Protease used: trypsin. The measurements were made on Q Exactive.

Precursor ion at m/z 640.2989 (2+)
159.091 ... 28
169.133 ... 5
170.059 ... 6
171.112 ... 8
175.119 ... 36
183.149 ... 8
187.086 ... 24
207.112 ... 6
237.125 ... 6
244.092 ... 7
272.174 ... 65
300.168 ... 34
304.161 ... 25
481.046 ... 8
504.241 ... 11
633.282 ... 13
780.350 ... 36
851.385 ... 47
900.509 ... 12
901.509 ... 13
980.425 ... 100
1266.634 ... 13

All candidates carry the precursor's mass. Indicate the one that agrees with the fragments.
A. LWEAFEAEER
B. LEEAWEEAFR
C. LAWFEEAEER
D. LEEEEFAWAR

Option A. Ion matches (b and y): 8 for A, 1 for B, 4 for C and 1 for D.

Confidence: 0.98
Peak assignments: Imm-W (159.09); y1 (175.12); a2 (272.17); b2 (300.17); y2 (304.16); y4 (504.24); y5 (633.28); y6 (780.35); y7 (851.39); y8 (980.43)